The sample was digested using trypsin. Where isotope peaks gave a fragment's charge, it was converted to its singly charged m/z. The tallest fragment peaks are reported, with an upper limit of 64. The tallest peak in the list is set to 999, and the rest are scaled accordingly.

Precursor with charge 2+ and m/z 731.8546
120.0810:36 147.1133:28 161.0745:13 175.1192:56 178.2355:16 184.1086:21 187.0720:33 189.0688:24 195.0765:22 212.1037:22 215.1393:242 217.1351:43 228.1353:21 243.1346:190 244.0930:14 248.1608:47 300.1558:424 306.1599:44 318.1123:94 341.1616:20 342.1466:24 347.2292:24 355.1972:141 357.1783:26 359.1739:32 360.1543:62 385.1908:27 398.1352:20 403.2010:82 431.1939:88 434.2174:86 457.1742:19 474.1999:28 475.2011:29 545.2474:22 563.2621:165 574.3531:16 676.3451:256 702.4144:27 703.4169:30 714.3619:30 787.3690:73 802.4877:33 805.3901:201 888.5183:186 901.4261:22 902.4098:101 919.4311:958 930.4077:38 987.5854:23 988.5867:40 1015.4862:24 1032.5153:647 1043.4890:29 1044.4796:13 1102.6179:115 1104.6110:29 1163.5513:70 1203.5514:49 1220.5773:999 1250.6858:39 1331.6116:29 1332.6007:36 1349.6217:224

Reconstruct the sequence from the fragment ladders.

A precursor at m/z 731.8546 with charge 2+ means a neutral mass of 1461.695 Da.

With water plus a proton (19.018) as the starting point, the y ladder from the C-terminus reads:
y1 175.1192: +156.1014 = R
y2 306.1599: +131.0407 = M
y3 434.2174: +128.0575 = Q
y4 563.2621: +129.0447 = E
y5 676.3451: +113.0830 = L/I
y6 805.3901: +129.0450 = E
y7 919.4311: +114.0410 = N
y8 1032.5153: +113.0842 = L/I
y9 1163.5513: +131.0360 = M
y10 1220.5773: +57.0260 = G
y11 1349.6217: +129.0444 = E
The last y ion falls 113.08 short of MH+, which corresponds to L/I

Series: b; read from: N-terminus; start: a proton (1.007):
b2 243.1346: +242.1273 = possibly E + L/I, or K + N
b3 300.1558: +57.0212 = G
b4 431.1939: +131.0381 = M
b? 787.3690: +356.1751 = an unresolved gap

Matched peptide: IEGMINELEQMR. Calculated mass: 1461.696 Da. Caveat: nothing in these steps tells L from I.

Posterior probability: 99%
Marked peaks:
internal-GM-CO 161.0745
y1 175.1192
internal-EG 187.0720
internal-GM 189.0688
a2 215.1393
internal-IN 228.1353
b2 243.1346
internal-NE 244.0930
b3 300.1558
y2 306.1599
internal-EGM 318.1123
internal-INE 357.1783
internal-MIN 359.1739
y6^2 403.2010
b4 431.1939
y3 434.2174
y4-H2O 545.2474
y4 563.2621
y5 676.3451
b7 787.3690
y6 805.3901
y7-H2O 901.4261
y7-NH3 902.4098
y7 919.4311
y8-NH3 1015.4862
y8 1032.5153
y9 1163.5513
y10-NH3 1203.5514
y10 1220.5773
y11-H2O 1331.6116
y11-NH3 1332.6007
y11 1349.6217